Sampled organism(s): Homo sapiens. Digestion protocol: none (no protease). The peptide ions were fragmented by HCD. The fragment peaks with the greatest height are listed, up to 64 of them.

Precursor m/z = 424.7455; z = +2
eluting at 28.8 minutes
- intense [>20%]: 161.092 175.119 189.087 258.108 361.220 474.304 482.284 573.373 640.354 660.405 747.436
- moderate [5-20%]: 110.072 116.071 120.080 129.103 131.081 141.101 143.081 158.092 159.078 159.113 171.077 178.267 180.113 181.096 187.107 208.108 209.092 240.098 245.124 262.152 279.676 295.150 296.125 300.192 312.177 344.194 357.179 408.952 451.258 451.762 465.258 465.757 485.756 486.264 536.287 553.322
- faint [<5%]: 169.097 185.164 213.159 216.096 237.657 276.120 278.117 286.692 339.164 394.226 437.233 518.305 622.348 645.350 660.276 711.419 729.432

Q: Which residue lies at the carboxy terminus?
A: R (arginine).

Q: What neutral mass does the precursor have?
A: Subtract 1.00728 from the m/z and multiply the result by 2: 847.476 Da.

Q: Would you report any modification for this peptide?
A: Nope.

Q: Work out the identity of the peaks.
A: [(158.092, "y1-NH3"), (159.113, "internal SV-CO"), (161.092, "a2"), (169.097, "internal SV-H2O"), (171.077, "b2-H2O"), (175.119, "y1"), (185.164, "internal VI-CO"), (187.107, "internal SV"), (189.087, "b2"), (213.159, "internal VI"), (237.657, "y4(2+)"), (245.124, "y2-NH3"), (258.108, "b3-H2O"), (262.152, "y2"), (276.120, "b3"), (300.192, "internal SVI"), (344.194, "y3-NH3"), (357.179, "b4-H2O"), (361.220, "y3"), (474.304, "y4"), (573.373, "y5"), (660.405, "y6"), (729.432, "y7-H2O"), (747.436, "y7")]

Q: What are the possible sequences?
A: TSSVIVSR [secure]

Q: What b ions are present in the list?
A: b2 and b3.

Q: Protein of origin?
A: F-box/WD repeat-containing protein 11 (FBXW11, Q9UKB1), residues 54 to 61.

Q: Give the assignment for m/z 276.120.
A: That's b3 at m/z 276.120, in other words the first 3 residues (TSS), charge 1+.

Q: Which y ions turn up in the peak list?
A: y1, y2, y3, y4, y5, y6 and y7.